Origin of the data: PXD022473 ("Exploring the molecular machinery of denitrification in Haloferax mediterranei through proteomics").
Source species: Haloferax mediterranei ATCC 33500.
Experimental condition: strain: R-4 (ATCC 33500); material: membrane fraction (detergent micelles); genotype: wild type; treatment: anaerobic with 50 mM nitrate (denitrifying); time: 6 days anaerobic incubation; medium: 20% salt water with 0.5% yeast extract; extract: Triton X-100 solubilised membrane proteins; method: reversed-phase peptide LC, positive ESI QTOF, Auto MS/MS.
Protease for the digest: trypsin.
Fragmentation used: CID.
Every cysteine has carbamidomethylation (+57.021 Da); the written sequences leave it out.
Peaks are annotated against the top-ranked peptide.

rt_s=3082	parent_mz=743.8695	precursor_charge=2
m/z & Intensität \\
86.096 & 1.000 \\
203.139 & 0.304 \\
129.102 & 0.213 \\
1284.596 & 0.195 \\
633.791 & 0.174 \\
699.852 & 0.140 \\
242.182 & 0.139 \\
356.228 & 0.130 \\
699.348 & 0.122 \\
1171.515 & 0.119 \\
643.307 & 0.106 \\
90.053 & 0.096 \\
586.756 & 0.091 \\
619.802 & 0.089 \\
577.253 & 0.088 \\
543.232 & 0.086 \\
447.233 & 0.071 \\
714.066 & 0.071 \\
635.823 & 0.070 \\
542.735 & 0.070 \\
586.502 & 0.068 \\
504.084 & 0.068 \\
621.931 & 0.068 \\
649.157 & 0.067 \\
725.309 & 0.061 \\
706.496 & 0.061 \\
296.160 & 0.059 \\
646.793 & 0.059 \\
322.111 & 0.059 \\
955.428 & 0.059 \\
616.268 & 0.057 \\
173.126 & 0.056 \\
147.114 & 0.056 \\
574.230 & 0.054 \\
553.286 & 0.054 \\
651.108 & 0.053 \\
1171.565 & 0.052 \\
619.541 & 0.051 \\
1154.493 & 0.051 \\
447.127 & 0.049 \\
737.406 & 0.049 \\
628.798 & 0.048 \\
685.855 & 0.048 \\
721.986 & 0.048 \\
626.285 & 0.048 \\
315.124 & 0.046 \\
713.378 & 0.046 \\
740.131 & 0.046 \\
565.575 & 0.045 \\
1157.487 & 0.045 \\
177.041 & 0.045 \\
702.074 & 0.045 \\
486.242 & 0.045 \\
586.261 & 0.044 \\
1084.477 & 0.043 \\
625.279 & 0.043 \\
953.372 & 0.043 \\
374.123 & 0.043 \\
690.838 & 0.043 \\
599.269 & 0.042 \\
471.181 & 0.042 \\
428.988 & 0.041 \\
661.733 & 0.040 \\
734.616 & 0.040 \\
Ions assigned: 86.096 is L/I immonium, 203.139 is y2, 1284.596 is b11, 633.791 is b11-H2O(2+), 699.852 is b12(2+)+i, 242.182 is b2, 356.228 is b3, 699.348 is b12(2+), 1171.515 is b10, 90.053 is y1, 577.253 is b10-H2O(2+), 543.232 is b9(2+)+i, 542.735 is b9(2+), 955.428 is b8, 1154.493 is b10-NH3, 586.261 is b10(2+), 1084.477 is b9, 690.838 is b12-NH3(2+)
Possible sequences:
1) LKNPEEDEESLIA	0.99
Modified residues: none
Formula: C63H103N15O26
Calculated mass: 1485.7199 Da
Matched intensity: 52%
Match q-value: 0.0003
Source protein: Photosystem reaction center subunit H (HFX_1783, I3R5H7)
Residues: 85-97
Neutral mass: 1485.724 Da